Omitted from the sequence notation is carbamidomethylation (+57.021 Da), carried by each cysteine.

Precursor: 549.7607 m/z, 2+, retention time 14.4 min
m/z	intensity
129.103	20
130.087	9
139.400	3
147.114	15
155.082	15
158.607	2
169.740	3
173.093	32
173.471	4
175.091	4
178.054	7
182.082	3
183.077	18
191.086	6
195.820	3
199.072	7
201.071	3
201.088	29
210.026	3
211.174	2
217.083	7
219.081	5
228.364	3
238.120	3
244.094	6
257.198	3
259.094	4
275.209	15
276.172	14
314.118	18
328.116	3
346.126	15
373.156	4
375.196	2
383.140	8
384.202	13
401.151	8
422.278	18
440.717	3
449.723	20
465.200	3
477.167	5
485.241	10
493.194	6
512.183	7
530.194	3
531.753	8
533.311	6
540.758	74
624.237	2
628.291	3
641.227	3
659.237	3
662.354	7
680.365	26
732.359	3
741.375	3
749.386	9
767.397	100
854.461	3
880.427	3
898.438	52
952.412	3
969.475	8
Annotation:
  147.114 y1 +K
  275.209 y2 +K
  422.278 y3 +F
  680.365 y5 +EE
  767.397 y6 +S
  384.202 y6++
  898.438 y7 +M
  449.723 y7++
  969.475 y8 +A
  485.241 y8++
  201.088 b2 +EA
  952.412 b8
  129.103 y1-H2O
  130.087 y1-NH3
  257.198 y2-H2O
  533.311 y4-H2O
  662.354 y5-H2O
  749.386 y6-H2O
  375.196 y6-H2O++
  880.427 y7-H2O
  440.717 y7-H2O++
  183.077 b2-H2O
  314.118 b3-H2O
  401.151 b4-H2O
  530.194 b5-H2O
  659.237 b6-H2O
  173.093 a2
  540.758 parent-H2O++
  191.086 MS-CO internal
  199.072 SE-H2O internal
  201.071 MS-H2O internal
  217.083 SE internal
  219.081 MS internal
  259.094 EE internal
  276.172 FK internal
  328.116 SEE-H2O internal
  346.126 SEE internal
  477.167 MSEE internal
  493.194 SEEF internal
First choice: EAMSEEFKK
Posterior probability: 99%
Calculated monoisotopic mass: 1097.5063 Da
Matched intensity: 85%
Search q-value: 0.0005
Protein: Serine hydroxymethyltransferase (glyA, A0A2C9CE24)
Residues: 272-280
Species: Kuenenia stuttgartiensis
Residues the ladder does not order: none

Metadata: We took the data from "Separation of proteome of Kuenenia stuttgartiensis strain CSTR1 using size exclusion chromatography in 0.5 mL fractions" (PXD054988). The sample material stems from Candidatus Kuenenia stuttgartensis. Experimental condition: run type: fraction series; strain: CSTR1; material: cell extract; extract: size exclusion fraction F17 (0.5 mL); fraction: F17. Enzymatic digestion was performed using trypsin. Acquisition: HCD on Orbitrap Fusion.